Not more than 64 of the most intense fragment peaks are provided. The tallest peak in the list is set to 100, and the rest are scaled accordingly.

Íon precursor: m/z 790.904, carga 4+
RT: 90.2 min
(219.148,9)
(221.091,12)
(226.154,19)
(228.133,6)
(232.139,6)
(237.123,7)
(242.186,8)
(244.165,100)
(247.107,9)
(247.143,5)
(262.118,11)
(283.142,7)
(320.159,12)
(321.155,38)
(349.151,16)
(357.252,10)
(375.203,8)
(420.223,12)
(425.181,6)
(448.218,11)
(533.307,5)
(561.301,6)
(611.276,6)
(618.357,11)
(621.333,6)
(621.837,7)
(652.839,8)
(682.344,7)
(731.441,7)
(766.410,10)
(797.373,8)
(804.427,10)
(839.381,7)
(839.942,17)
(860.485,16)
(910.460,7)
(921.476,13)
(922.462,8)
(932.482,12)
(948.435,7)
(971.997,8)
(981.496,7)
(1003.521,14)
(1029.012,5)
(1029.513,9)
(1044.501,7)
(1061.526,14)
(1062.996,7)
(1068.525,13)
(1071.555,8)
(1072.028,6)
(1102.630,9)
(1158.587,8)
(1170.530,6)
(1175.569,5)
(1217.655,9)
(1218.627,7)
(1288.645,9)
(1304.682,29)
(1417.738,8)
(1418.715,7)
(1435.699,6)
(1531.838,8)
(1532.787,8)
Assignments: y2 (244.165); a4 (321.155); y11 (1304.682); y2-H2O (226.154); y14 2+ (839.942); y7 (860.485); b4 (349.151); b10 (1003.521); y15 2+ (921.476); b9 (932.482); internal GYV (320.159); a5 (420.223); internal GY (221.091); internal FN (262.118); b5 (448.218); y5 (618.357); y13 2+ (766.410); y3 (357.252); b8 (804.427); y10 (1217.655); y9 (1102.630); y17 2+ iso1 (1029.513); internal FNI (375.203); y16 2+ (971.997); y11 2+ (652.839); internal LK (242.186); y6 (731.441); b12 (1218.627); internal NI (228.133); b6 (561.301); internal YFN (425.181); y17 2+ (1029.012); a6 (533.307)
Peptide call: GAGYVLKDQATNTYFNISDNKEINFLPK, 0.99
Modified residues: none; Elemental formula: C143H218N36O45; Calculated mass: 3159.5877 Da; Share of listed intensity explained: 67%; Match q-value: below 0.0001; Measured neutral mass: 3159.587 Da; Order not shown by the fragments: G1-Y4, K7-D8, N16-I17, N20-K21, N24-F25, P27-K28

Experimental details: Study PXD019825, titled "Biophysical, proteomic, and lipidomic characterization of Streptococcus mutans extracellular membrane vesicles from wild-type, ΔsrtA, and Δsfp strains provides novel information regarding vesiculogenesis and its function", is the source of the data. Sample origin: Streptococcus mutans serotype C. Digested with trypsin. The instrument in this experiment was Q Exactive HF.